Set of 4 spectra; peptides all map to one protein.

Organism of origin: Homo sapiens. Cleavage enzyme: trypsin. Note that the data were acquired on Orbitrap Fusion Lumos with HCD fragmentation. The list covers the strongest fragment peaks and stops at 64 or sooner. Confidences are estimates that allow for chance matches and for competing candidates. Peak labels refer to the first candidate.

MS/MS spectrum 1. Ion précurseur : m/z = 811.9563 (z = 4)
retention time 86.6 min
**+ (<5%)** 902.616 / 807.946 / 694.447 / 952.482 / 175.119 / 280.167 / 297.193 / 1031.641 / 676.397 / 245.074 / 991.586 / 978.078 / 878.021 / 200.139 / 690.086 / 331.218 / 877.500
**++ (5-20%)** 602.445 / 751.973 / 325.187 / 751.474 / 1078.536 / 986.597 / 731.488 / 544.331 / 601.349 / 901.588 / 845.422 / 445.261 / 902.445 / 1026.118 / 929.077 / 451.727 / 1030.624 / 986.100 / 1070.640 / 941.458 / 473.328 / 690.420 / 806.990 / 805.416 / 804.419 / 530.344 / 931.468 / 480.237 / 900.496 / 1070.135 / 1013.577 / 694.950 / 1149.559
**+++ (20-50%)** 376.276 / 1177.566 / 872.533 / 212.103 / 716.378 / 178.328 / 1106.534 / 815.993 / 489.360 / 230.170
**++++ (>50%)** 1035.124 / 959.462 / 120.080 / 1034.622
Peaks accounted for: 120.08: F immonium, 212.10: int PN, 230.17: whole tag, 325.19: int PNI, 331.22: b1, 376.28: y1, 445.26: b2, 489.36: y2, 544.33: b3, 601.35: b4, 602.45: y3, 690.09: y14^3, 690.42: y14^3 isotope, 694.45: y8^2, 694.95: y8^2 isotope, 716.38: b5, 731.49: y4, 751.47: y9^2, 751.97: y9^2 isotope, 806.99: y10-H2O^2, 815.99: y10^2, 845.42: b6, 872.53: y11^2, 901.59: y6, 902.45: b7, 929.08: y12^2, 931.47: a8, 941.46: b8-H2O, 959.46: b8, 986.10: y13^2, 986.60: y13^2 isotope, 1026.12: y14-NH3^2, 1030.62: y7, 1034.62: y14^2, 1035.12: y14^2 isotope, 1070.14: y15^2, 1070.64: y15^2 isotope, 1078.54: a9, 1106.53: b9, 1177.57: b10
Sequence: [+229.1629]-TNVGDEGGFAPNILENK[+229.1629]EGLELLK[+229.1629] (confidence 99%)

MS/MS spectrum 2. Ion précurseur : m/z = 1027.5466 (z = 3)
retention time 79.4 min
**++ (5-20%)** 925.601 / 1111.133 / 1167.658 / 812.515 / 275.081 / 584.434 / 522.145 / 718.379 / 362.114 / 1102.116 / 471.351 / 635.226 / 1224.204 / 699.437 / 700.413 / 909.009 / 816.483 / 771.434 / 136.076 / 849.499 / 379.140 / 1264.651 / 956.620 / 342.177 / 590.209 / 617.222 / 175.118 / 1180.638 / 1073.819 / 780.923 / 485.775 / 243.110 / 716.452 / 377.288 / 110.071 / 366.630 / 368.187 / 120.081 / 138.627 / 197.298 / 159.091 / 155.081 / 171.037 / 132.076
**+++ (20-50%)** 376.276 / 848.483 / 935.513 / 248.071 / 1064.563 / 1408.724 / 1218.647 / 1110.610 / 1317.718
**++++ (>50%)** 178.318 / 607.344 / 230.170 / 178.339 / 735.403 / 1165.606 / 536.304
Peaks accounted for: 230.17: whole tag, 243.11: int NQ, 248.07: b2, 275.08: int C[+57.0215]N, 342.18: int VNQ, 362.11: b3, 376.28: y1, 471.35: int LK[+229.1629], 522.15: b4, 536.30: y2, 584.43: int LLK[+229.1629], 607.34: y3, 617.22: b5-H2O, 635.23: b5, 699.44: int K[+229.1629]VNQ, 718.38: y4-NH3, 735.40: y4, 848.48: y5, 935.51: y6, 1064.56: y7, 1102.12: y16-NH3^2, 1110.61: y16^2, 1165.61: y8, 1218.65: b8, 1264.65: b21-NH3^2, 1317.72: b9, 1408.72: y11
Sequence: SC[+57.0215]NC[+57.0215]LLLK[+229.1629]VNQIGSVTESLQAC[+57.0215]K[+229.1629] (confidence 99%)

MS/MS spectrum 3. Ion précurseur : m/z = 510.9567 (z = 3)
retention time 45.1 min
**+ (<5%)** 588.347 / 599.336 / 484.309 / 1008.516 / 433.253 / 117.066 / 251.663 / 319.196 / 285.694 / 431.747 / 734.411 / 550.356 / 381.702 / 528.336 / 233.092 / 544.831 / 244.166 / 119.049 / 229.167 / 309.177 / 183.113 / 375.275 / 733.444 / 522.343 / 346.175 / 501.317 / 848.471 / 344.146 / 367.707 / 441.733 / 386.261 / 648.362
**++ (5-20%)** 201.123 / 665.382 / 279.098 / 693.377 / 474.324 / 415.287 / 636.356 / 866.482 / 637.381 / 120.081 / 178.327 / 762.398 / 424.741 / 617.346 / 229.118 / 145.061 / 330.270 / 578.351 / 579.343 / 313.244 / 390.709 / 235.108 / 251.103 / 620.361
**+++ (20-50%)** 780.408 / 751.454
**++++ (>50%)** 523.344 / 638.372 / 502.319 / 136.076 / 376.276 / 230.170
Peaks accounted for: 117.07: a2, 120.08: F immonium, 136.08: Y immonium, 145.06: b2, 201.12: int DL-CO, 229.12: int DL, 230.17: whole tag, 251.10: int YD-CO, 251.66: b3^2, 279.10: int YD, 344.15: int DLD, 376.28: y1, 381.70: b5-H2O^2, 390.71: b5^2, 415.29: int GK[+229.1629], 424.74: y5-H2O^2, 474.32: a3, 484.31: b3-H2O, 502.32: b3, 523.34: y2, 578.35: int GK[+229.1629]Y, 620.36: y3-H2O, 636.36: int K[+229.1629]YD, 638.37: y3, 648.36: b4-NH3, 665.38: b4, 693.38: int GK[+229.1629]YD, 733.44: y4-H2O, 751.45: y4, 762.40: b5-H2O, 780.41: b5, 848.47: y5-H2O, 866.48: y5, 1008.52: b7
Sequence: SGK[+229.1629]YDLDFK[+229.1629] (confidence 99%)

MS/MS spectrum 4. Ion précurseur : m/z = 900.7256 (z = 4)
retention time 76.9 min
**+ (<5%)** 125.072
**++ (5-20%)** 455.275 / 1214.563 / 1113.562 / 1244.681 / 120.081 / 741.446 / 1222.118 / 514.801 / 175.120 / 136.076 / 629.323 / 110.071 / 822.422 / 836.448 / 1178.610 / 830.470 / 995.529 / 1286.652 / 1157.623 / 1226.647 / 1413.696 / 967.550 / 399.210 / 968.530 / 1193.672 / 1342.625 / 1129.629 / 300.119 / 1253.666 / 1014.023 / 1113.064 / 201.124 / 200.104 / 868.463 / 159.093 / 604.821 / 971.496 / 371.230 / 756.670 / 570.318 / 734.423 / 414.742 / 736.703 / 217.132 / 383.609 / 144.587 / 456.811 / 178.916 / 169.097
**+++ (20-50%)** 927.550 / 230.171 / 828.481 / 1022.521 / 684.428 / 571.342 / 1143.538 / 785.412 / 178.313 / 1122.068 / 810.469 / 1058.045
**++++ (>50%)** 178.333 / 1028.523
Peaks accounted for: 110.07: H immonium, 159.09: W immonium, 175.12: y1, 200.10: int QA, 201.12: int VT, 230.17: whole tag, 399.21: y3, 571.34: b3, 629.32: y5, 684.43: b4, 741.45: b5, 785.41: y7, 810.47: b6-H2O, 828.48: b6, 927.55: b7, 971.50: y8, 1014.02: y16-NH3^2, 1022.52: y16^2, 1028.52: y9, 1058.05: y17^2, 1113.06: y18-H2O^2, 1113.56: y18-NH3^2, 1122.07: y18^2, 1129.63: b17^2, 1143.54: y10, 1157.62: b9, 1178.61: y19^2, 1193.67: b18^2, 1214.56: y11, 1222.12: y20^2, 1226.65: b10-H2O, 1244.68: b10, 1286.65: y21^2, 1342.63: y12, 1413.70: y13
Sequence: [+229.1629]-VNQIGSVTESLQAC[+57.0215]K[+229.1629]LAQAN[+0.9840]GWGVMVSHR (confidence 99%)

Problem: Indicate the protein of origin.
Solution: Alpha-enolase (ENO1, P06733).

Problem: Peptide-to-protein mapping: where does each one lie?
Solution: TNVGDEGGFAPNILENKEGLELLK (205-228), SGKYDLDFK (254-262), SCNCLLLKVNQIGSVTESLQACK (336-358), VNQIGSVTESLQACKLAQANGWGVMVSHR (344-372).

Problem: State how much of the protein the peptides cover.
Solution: Coverage: 70 of 434 residues, 16%.